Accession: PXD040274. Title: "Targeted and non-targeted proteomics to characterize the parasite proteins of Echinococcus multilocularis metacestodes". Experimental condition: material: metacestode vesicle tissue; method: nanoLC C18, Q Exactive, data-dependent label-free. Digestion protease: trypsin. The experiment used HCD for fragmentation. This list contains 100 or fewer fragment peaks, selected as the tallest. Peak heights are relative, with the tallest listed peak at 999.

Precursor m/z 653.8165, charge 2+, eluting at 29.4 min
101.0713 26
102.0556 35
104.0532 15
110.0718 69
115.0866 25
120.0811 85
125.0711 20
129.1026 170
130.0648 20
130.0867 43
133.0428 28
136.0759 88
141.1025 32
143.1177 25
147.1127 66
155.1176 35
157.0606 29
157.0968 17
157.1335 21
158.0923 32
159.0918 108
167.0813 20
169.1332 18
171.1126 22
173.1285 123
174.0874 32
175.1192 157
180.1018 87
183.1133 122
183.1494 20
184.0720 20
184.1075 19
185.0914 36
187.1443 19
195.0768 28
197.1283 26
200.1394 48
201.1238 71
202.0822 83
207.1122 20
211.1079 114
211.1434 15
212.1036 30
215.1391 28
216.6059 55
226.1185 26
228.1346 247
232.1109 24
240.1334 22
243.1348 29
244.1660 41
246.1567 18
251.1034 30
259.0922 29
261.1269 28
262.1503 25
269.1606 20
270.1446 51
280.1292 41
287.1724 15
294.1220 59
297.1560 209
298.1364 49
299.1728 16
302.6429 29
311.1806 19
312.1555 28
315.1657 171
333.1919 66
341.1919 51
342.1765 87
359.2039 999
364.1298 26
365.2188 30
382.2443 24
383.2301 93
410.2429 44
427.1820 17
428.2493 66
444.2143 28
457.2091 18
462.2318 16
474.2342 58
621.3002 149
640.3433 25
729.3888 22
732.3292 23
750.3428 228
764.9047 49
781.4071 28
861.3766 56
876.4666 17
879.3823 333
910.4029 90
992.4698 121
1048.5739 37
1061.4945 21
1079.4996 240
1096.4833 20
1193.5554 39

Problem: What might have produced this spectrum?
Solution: LNSLEEFDPSR, 99%

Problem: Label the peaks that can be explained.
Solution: 102.0556 (imm. E); 120.0811 (imm. F); 157.0968 (int. PS-CO); 158.0923 (y1-NH3); 167.0813 (int. PS-H2O); 173.1285 (int. SL-CO); 174.0874 (int. NS-CO); 175.1192 (y1); 183.1133 (int. SL-H2O); 184.0720 (int. NS-H2O); 185.0914 (int. PS); 200.1394 (a2); 201.1238 (int. SL); 202.0822 (int. NS); 211.1079 (b2-NH3); 215.1391 (int. LE-CO); 228.1346 (b2); 243.1348 (int. LE); 259.0922 (int. EE); 262.1503 (y2); 287.1724 (a3); 297.1560 (b3-H2O); 298.1364 (b3-NH3); 302.6429 (y5-NH3++); 315.1657 (b3); 341.1919 (y3-H2O); 342.1765 (y3-NH3); 359.2039 (y3); 410.2429 (b4-H2O); 428.2493 (b4); 457.2091 (y4-NH3); 474.2342 (y4); 621.3002 (y5); 732.3292 (y6-H2O); 750.3428 (y6); 861.3766 (y7-H2O); 879.3823 (y7); 992.4698 (y8); 1061.4945 (y9-H2O); 1079.4996 (y9); 1193.5554 (y10)

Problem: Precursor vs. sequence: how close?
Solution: m/z calculated: 653.8173. Resulting error: -1.3 ppm.

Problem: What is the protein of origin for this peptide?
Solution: Haloacid dehalogenase hydrolase (EmuJ_001188500, A0A068XUC4), residues 222 to 232.